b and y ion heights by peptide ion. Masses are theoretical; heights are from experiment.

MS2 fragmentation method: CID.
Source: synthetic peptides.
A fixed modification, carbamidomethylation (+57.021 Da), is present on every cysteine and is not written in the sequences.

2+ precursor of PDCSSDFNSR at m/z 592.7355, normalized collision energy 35
175.119 2 y1
213.087 27 b2
262.151 8 y2
373.118 36 b3
376.194 18 y3
460.150 13 b4
486.696 25 y8^2
523.262 75 y4
544.209 7 y9^2
547.182 9 b5
638.289 37 y5
662.209 40 b6
725.321 75 y6
809.277 4 b7
812.353 95 y7
923.320 4 b8
972.384 100 y8
1010.352 3 b9
1087.411 45 y9

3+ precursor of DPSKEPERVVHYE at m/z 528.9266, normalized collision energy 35
311.124 29 y2
428.214 7 b4
448.183 14 y3
514.762 36 y8^2
519.764 43 b9^2
557.257 7 b5
579.283 21 y9^2
637.828 100 b11^2
643.330 29 y10^2
686.846 57 y11^2
719.360 14 b12^2

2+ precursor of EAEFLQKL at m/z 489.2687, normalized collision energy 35
201.087 14 b2
251.173 3 y4^2
260.197 87 y2
324.708 5 y5^2
330.130 10 b3
388.255 100 y3
389.229 42 y6^2
423.721 71 b7^2
424.747 34 y7^2
477.198 8 b4
501.340 74 y4
590.282 8 b5
648.408 53 y5
718.341 27 b6
777.451 48 y6
846.436 30 b7
848.488 1 y7

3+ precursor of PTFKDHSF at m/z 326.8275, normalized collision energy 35
166.086 30 y1
199.108 15 b2
237.639 7 b4^2
253.118 37 y2
295.153 9 b5^2
317.153 13 y5^2
363.682 30 b6^2
390.687 26 y6^2
407.198 72 b7^2
441.211 100 y7^2
505.204 9 y4
633.299 4 y5

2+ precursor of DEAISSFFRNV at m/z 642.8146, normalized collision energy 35
232.129 6 y2
245.077 21 b2
316.114 44 b3
385.203 2 y6^2
388.230 17 y3
428.719 2 y7^2
429.198 33 b4
485.261 3 y8^2
516.230 12 b5
520.780 6 y9^2
527.254 10 b9^2
535.299 35 y4
584.275 32 b10^2
585.301 43 y10^2
603.262 8 b6
682.367 19 y5
750.330 10 b7
769.399 25 y6
856.431 100 y7
897.399 10 b8
969.515 14 y8
1040.552 9 y9
1053.500 31 b9
1167.543 3 b10
1169.595 3 y10

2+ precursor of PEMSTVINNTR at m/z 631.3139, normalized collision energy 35
227.103 42 b2
276.167 3 y2
358.143 29 b3
358.706 6 y6^2
390.210 6 y3
445.175 19 b4
452.746 3 y8^2
504.252 45 y4
518.266 19 y9^2
546.223 16 b5
582.788 10 y10^2
617.337 100 y5
645.291 16 b6
716.405 74 y6
758.375 16 b7
817.453 55 y7
872.418 6 b8
904.485 61 y8
986.461 3 b9
1035.525 100 y9
1164.568 10 y10

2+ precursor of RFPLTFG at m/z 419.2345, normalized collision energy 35
223.108 61 y2
304.177 4 b2
324.155 9 y3
381.719 95 b6^2
401.230 5 b3
514.314 15 b4
534.292 5 y5
615.361 100 b5

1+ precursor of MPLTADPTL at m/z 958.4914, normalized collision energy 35
330.202 4 y3
342.185 9 b3
443.232 6 b4
445.229 4 y4
514.269 5 b5
516.266 2 y5
617.314 7 y6
629.296 100 b6
726.349 2 b7
730.398 5 y7
827.451 17 y8

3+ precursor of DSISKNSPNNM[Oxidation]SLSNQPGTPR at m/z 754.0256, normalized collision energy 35
264.150 1 y5^2
272.172 24 y2
316.150 1 b3
373.219 5 y3
385.201 2 y7^2
403.182 3 b4
428.717 1 y8^2
430.241 4 y4
485.259 3 y9^2
527.294 99 y5
528.775 31 y10^2
529.249 7 b10^2
531.277 6 b5
602.293 13 y11^2
645.320 8 b6
646.283 12 b12^2
655.352 13 y6
659.314 8 y12^2
702.825 15 b13^2
716.336 15 y13^2
732.352 75 b7
746.341 6 b14^2
764.862 16 y14^2
769.395 14 y7
803.362 11 b15^2
808.378 11 y15^2
829.405 2 b8
856.427 47 y8
865.400 7 y16^2
867.392 100 b16^2
915.918 1 b17^2
929.447 8 y17^2
943.448 5 b9
944.429 10 b18^2
969.511 9 y9
972.963 29 y18^2
994.953 52 b19^2
1029.505 6 y19^2
1043.479 7 b20^2
1056.543 9 y10
1057.491 9 b10
1073.021 1 y20^2
1203.579 2 y11
1204.526 3 b11
1291.558 2 b12
1404.642 2 b13
1733.776 1 b16

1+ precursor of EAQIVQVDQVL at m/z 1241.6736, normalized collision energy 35
442.230 1 b4
541.298 2 b5
669.357 4 b6
701.383 5 y6
768.425 12 b7
800.451 2 y7
883.452 8 b8
1011.511 18 b9
1041.594 1 y9
1110.579 100 b10
1112.631 1 y10

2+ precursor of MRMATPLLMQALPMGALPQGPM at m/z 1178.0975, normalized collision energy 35
529.244 43 y5
591.274 5 b5
642.328 8 y6
770.387 3 y8
801.411 3 b7
857.437 2 b16^2
901.427 1 y9
913.979 3 b17^2
914.495 10 b8
962.506 2 b18^2
998.480 84 y10
1026.535 5 b19^2
1045.536 15 b9
1055.046 5 b20^2
1103.572 2 b21^2
1111.564 14 y11
1112.577 5 y21^2
1244.631 13 b11
1310.660 6 y13
1357.715 100 b12
1441.700 6 y14
1554.784 2 y15
1585.808 6 b14
1642.830 2 b15
1713.867 10 b16
1764.921 9 y17
1826.951 65 b17

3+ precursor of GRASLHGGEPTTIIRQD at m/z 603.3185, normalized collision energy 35
243.145 2 b5^2
262.103 6 y2
285.167 1 b3
311.675 18 b6^2
322.690 1 y5^2
340.185 11 b7^2
368.696 19 b8^2
372.199 4 b4
373.214 4 y6^2
418.204 11 y3
423.738 8 y7^2
433.217 84 b9^2
472.264 35 y8^2
481.744 10 b10^2
485.283 13 b5
531.289 21 y4
532.268 29 b11^2
536.785 54 y9^2
565.296 16 y10^2
582.791 38 b12^2
593.807 100 y11^2
622.342 18 b6
639.333 11 b13^2
644.373 12 y5
662.336 8 y12^2
679.363 5 b7
695.875 6 b14^2
718.878 5 y13^2
736.385 4 b8
745.420 22 y6
762.394 3 y14^2
773.926 14 b15^2
797.913 5 y15^2
837.955 21 b16^2
846.468 11 y7
865.427 39 b9
875.963 3 y16^2
943.521 50 y8
962.480 2 b10
1072.563 2 y9
1129.585 2 y10
1186.606 4 y11